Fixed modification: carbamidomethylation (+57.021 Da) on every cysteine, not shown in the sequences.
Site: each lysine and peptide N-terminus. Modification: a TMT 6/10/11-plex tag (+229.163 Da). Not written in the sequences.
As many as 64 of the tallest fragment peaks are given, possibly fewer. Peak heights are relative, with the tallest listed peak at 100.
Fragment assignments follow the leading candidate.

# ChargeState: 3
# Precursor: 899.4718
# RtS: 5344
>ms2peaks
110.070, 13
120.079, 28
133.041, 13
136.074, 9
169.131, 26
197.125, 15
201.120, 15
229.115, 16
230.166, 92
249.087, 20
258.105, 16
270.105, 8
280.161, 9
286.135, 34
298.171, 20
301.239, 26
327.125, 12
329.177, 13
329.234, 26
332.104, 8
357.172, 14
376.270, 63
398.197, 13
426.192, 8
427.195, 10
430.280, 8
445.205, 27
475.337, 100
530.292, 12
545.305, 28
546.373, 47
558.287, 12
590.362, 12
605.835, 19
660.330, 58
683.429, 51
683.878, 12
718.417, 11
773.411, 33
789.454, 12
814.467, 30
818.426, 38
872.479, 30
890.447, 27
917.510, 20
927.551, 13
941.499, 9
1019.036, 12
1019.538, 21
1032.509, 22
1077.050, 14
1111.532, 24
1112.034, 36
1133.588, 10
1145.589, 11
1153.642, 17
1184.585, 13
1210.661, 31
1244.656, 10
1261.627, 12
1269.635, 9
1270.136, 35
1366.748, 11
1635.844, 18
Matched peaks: imm(C(cam)) = 133.04; imm(Y) = 136.07; intact tag = 230.17; a1 = 301.24; b1 = 329.23; internal TDD = 332.10; y1 = 376.27; b2 = 430.28; y2 = 475.34; b3 = 545.31; y8-H2O++ = 558.29; y3 = 590.36; b4 = 660.33; y4 = 718.42; b5 = 773.41; y5 = 789.45; b6 = 872.48; b13++ = 890.45; y6 = 917.51; y15++ = 1019.04; y15++ iso1 = 1019.54; b7 = 1032.51; b17++ = 1111.53; b17++ iso1 = 1112.03; y8 = 1133.59; b8 = 1145.59; y18++ = 1184.59; b9 = 1244.66
ID: VTDDLVCLVYRTDQAQDVK (confidence 99%)
Calculated mass: 2695.4257 Da
Mass error: -11.9 ppm
Intensity explained: 52%
Cleavages seen: 16 of 18
From protein: Signal recognition particle 9 kDa protein (Srp9, P49962)
Taxon: Mus musculus
Measured neutral mass: 2695.394 Da
Order not shown by the fragments: Y10-R11, T12-D13

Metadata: Organism: Mus musculus. Recorded for this sample: run type: fraction series; material: striatum; mixed conditions: vehicle + L-dopa and sitagliptin + L-dopa; fraction: fraction 01. Digestion: trypsin. Setup: Orbitrap Exploris 240, HCD.